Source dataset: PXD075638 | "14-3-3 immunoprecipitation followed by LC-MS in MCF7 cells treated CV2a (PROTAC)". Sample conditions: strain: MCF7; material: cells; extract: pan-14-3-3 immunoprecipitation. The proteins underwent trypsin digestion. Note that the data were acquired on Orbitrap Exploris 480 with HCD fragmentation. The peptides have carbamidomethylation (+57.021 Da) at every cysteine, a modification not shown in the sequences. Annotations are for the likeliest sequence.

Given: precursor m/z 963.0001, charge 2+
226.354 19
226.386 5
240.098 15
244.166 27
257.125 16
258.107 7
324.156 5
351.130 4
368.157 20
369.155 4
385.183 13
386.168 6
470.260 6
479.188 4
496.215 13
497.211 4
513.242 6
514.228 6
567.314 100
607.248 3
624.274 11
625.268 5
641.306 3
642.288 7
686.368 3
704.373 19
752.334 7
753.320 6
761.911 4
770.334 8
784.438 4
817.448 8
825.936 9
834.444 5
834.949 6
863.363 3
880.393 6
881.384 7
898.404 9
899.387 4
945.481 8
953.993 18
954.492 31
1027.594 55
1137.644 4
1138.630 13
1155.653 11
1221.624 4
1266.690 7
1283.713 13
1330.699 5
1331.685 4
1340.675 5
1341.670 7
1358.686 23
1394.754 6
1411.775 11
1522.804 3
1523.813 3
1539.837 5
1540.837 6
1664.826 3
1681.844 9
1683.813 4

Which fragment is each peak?
240.10 is b2-H2O | 244.17 is y2 | 257.13 is int(QQ) | 258.11 is b2 | 324.16 is int(PPE) | 368.16 is b3-H2O | 385.18 is int(QQQ) | 386.17 is b3 | 470.26 is y4 | 496.22 is b4-H2O | 513.24 is int(QQQQ) | 514.23 is b4 | 567.31 is y5 | 624.27 is b5-H2O | 625.27 is b5-NH3 | 642.29 is b5 | 686.37 is y6-H2O | 704.37 is y6 | 752.33 is b6-H2O | 753.32 is b6-NH3 | 761.91 is y13-NH3++ | 770.33 is b6 | 817.45 is y7 | 825.94 is y14-NH3++ | 834.44 is y14++ | 834.95 is y14++ iso1 | 880.39 is b7-H2O | 881.38 is b7-NH3 | 898.40 is b7 | 953.99 is precursor-H2O++ | 954.49 is precursor-NH3++ | 1027.59 is y9 | 1137.64 is y10-H2O | 1138.63 is y10-NH3 | 1155.65 is y10 | 1221.62 is b10 | 1266.69 is y11-NH3 | 1283.71 is y11 | 1340.68 is b11-H2O | 1341.67 is b11-NH3 | 1358.69 is b11 | 1394.75 is y12-NH3 | 1411.78 is y12 | 1522.80 is y13-NH3 | 1523.81 is y13-NH3 iso1 | 1539.84 is y13 | 1540.84 is y13 iso1 | 1664.83 is b14-NH3 | 1681.84 is b14

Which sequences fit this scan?
EQQQQQQPLLHPPEPK (secure, 99%)

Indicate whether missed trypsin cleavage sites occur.
No missed sites.

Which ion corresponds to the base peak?
The peak at m/z 567.314 is the ion y5, which here means the last 5 residues (PPEPK), charge 1+.

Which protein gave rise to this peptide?
Insulin receptor substrate 1 (IRS1, P35568), residues 876 to 891.

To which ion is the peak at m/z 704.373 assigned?
m/z: 704.373 | Ion: y6 | Description: the last 6 residues (HPPEPK), charge 1+